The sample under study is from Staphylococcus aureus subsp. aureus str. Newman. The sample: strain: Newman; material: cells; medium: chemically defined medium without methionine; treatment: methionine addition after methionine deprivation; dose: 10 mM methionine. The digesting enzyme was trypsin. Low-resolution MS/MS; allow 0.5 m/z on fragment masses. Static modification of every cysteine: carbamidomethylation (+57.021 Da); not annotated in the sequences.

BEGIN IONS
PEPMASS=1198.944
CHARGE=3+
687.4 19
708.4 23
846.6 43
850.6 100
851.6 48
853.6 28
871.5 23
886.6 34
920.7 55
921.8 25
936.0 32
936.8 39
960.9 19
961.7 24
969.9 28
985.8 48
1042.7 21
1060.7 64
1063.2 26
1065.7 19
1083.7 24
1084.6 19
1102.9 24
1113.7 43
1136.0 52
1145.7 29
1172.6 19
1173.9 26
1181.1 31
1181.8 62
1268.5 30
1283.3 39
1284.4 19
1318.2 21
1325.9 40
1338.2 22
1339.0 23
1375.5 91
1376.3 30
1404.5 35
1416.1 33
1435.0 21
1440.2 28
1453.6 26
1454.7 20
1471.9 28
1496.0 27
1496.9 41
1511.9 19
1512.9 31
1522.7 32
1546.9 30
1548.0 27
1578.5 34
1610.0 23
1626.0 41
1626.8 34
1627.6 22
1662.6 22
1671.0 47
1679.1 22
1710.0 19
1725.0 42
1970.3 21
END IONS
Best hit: YQNK[+8.0142]R[+10.0083]PDYIGAFWNVVNWEK[+8.0142]VDELYNATK[+8.0142]
How sure: confident
Lower-ranked matches: n/a
Source protein: Superoxide dismutase [Mn/Fe] 1 (sodA, P0A0J1)
Neutral mass: 3593.810 Da
Residues whose order the peaks leave open: Y1-R5, P6-D7, I9-F12, E19-K20, L24-K29
Matched peaks: y(7) 846.6 | y(8) 961.7 | y(9) 1060.7 | y(11) 1325.9 | y(12) 1511.9 | y(13) 1626.0 | y(14) 1725.0 | y(16) 2+ 969.9 | y(22) 2+ 1338.2 | b(5) 708.4 | b(7) 920.7 | b(8) 1083.7 | b(12) 1471.9 | b(14) 2+ 886.6 | b(15) 2+ 936.0 | b(16) 1970.3 | b(16) 2+ 985.8 | b(20) 2+ 1268.5 | b(22) 2+ 1375.5 | b(23) 2+ 1440.2 | b(8)-H2O 1065.7 | b(17) 2+ or y(9)-H2O 1042.7 | b(18) 2+ or y(18) 2+ 1136.0 | b(7) isotope 921.8 | b(8) isotope 1084.6 | y(13) isotope 1626.8